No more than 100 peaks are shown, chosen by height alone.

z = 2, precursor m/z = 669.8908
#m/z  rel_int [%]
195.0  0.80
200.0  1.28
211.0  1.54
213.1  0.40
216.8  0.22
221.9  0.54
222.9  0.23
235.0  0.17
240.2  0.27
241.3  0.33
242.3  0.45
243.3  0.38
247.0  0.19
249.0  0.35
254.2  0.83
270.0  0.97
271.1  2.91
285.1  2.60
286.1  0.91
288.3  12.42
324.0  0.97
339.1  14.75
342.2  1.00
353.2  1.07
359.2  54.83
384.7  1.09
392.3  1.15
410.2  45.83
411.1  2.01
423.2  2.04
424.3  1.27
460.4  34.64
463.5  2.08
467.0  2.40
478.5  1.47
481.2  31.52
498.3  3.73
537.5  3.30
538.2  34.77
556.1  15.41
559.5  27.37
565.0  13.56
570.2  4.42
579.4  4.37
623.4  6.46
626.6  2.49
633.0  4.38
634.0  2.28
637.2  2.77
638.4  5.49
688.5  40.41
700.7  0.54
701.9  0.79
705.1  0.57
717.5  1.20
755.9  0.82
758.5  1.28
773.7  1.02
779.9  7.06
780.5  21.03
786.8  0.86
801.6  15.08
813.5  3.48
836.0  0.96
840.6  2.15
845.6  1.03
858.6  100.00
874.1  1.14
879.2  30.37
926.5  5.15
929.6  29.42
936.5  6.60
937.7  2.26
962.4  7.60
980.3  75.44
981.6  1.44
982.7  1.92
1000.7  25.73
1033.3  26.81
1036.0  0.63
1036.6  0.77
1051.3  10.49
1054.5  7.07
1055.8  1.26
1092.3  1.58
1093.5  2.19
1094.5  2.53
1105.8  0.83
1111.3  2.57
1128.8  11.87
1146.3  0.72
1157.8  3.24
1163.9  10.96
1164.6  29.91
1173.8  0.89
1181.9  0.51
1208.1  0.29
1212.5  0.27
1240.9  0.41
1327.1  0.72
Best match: [Delta:H(2)C(2)]-ALQAAGLEVTAIR (90%)
PTMs: an acetaldehyde adduct on the N-terminus
Intensity explained: 70%
Bond coverage: 11 of 12
Protein: Small ribosomal subunit protein uS11 (rpsK, P04969)
Taxon: Bacillus subtilis
Measured neutral mass: 1337.767 Da
Residues the ladder does not order: A1-L2
Marked peaks: 288.3 (y2), 339.1 (b3), 359.2 (y3), 410.2 (b4), 411.1 (b4 M+1), 460.4 (y4), 481.2 (b5), 538.2 (b6), 556.1 (y11-H2O++), 559.5 (y5), 565.0 (y11++), 623.4 (a7), 688.5 (y6), 780.5 (b8), 801.6 (y7), 840.6 (y8-H2O), 858.6 (y8), 879.2 (b9), 929.6 (y9), 1000.7 (y10), 1128.8 (y11), 1164.6 (b12)

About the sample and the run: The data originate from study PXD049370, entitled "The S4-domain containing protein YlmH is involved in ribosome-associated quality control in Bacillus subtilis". Sample: Bacillus subtilis subsp. subtilis str. 168. Experimental condition: strain: 168; material: cells; medium: LB; extract: anti-FLAG affinity pull-down, in-gel tryptic digest. Proteins were digested with trypsin. The measurements were made on Q Exactive Plus. The fragment scans are low resolution (about ±0.5 m/z).